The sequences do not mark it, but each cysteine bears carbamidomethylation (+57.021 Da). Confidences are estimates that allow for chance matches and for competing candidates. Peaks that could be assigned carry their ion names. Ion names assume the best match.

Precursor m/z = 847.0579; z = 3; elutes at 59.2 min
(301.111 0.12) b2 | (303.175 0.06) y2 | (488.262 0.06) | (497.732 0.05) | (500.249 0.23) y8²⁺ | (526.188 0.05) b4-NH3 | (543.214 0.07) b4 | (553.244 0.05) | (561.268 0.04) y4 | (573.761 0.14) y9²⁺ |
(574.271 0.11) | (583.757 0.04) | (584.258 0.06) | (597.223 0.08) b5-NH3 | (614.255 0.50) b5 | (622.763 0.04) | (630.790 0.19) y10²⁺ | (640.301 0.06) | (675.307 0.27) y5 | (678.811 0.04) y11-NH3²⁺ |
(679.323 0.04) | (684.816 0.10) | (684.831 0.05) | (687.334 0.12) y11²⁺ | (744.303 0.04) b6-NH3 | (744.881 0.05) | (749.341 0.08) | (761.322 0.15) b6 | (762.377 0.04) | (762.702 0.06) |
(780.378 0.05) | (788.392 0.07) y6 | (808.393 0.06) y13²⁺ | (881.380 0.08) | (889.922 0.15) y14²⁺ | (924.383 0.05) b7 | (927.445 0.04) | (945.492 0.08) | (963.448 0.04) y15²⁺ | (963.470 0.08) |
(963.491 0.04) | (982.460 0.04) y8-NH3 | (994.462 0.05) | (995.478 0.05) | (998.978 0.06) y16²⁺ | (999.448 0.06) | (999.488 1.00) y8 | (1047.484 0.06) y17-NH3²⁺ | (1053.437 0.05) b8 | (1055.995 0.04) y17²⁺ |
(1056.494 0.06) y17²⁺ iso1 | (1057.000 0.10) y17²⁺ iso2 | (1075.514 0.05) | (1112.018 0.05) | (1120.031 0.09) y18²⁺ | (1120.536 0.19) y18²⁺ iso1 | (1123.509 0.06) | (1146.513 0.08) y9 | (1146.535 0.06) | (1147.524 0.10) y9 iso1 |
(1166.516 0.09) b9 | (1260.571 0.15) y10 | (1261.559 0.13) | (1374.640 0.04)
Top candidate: (carb)-EQQNAFYEILNM(ox)PNLNEEQR
Confidence in the match: fair, 80%
Close rivals: something else (speculative, 20%)
Measured neutral mass: 2538.152 Da

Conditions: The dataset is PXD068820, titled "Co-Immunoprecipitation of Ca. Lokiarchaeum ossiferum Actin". The sample originates from Candidatus Lokiarchaeum ossiferum. For digestion, trypsin was used. The mass spectrometer used for acquisition was timsTOF HT.